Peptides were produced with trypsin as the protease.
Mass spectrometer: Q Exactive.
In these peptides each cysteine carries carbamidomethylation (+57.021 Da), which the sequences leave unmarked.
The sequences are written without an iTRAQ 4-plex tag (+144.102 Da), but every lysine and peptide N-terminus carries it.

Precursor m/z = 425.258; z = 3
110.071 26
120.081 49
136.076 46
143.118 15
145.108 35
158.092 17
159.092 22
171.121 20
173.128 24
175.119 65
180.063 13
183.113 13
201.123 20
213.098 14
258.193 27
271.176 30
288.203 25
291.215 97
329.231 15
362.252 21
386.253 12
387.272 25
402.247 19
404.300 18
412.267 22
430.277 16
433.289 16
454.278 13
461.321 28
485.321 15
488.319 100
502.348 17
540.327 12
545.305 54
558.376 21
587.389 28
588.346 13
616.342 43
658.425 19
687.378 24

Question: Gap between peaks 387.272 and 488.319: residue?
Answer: gap=101.047; residue=threonine (T); residue mass=101.048

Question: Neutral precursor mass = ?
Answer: Result 1272.752 Da; calc: (m/z − 1.00728) × 3.

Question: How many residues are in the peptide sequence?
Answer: 11 residues in total.

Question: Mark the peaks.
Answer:
- tag ion, 145.108
- y1-NH3, 158.092
- VT-CO internal, 173.128
- y1, 175.119
- VT-H2O internal, 183.113
- VT internal, 201.123
- b1, 258.193
- y2-NH3, 271.176
- y2, 288.203
- b2, 329.231
- y3, 387.272
- b3-H2O, 412.267
- b3, 430.277
- y4, 488.319
- b4, 545.305
- y5, 587.389
- a5, 588.346
- b5, 616.342
- y6, 658.425
- b6, 687.378

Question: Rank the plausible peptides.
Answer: LATN[+0.9840]AAVTVLR
Conf.: 99%

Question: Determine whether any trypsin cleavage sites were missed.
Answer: No missed sites.